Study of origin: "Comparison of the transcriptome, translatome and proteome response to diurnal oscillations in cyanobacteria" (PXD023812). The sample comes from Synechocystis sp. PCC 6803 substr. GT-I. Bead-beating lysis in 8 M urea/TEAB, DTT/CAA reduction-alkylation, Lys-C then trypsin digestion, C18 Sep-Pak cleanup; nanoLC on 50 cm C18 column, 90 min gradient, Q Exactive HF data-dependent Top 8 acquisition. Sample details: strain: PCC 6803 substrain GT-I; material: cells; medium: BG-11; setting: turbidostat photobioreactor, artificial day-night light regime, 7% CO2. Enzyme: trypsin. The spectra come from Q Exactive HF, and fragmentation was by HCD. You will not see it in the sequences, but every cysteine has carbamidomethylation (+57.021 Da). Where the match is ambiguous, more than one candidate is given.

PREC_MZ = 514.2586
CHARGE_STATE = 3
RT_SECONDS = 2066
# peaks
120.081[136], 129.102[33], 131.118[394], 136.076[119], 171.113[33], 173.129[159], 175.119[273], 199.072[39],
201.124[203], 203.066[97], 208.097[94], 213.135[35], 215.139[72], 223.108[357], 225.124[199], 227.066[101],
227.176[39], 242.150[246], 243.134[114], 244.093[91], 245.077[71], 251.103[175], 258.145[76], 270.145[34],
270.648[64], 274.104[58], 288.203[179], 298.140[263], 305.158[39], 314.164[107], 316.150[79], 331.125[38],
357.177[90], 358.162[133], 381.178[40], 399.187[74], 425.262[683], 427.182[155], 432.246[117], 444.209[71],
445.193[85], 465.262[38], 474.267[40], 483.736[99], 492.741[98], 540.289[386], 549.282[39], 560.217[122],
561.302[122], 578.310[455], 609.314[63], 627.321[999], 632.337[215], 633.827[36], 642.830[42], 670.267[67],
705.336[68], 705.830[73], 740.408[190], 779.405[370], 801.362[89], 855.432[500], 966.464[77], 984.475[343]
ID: LQDSLEDISN(+0.98)HIR (prob. 0.99)
Calculated mass: 1539.7529 Da | Explained intensity: 67% | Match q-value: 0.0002 | Protein: Putative thylakoid lumen peptidyl-prolyl cis-trans isomerase sll0408 (sll0408, Q55118) | Protein's organism: Synechocystis sp. | Measured neutral mass: 1539.754 Da
Fragment matches: 627.321 -> y5, 425.262 -> y3, 855.432 -> y7, 540.289 -> y4, 984.475 -> y8, 175.119 -> y1, 298.140 -> int(DSL-H2O), 242.150 -> b2, 201.124 -> int(SL), 225.124 -> b2-NH3, 740.408 -> y6, 288.203 -> y2, 173.129 -> int(SL-CO), 427.182 -> b4-NH3, 358.162 -> int(LED), 243.134 -> int(LE), 314.164 -> y5++, 227.066 -> int(ED-H2O), 483.736 -> y8-H2O++, 492.741 -> y8++, 203.066 -> int(DS), 244.093 -> int(QD), 357.177 -> b3, 801.362 -> b7, 445.193 -> int(DSLE), 316.150 -> int(DSL), 966.464 -> y8-H2O, 705.830 -> y12-NH3++, 215.139 -> int(LE-CO), 444.209 -> b4, 245.077 -> int(ED), 705.336 -> y12-H2O++, 270.648 -> y4++, 609.314 -> y5-H2O, 305.158 -> y5-H2O++, 549.282 -> y9++, 331.125 -> int(QDS), 213.135 -> y3++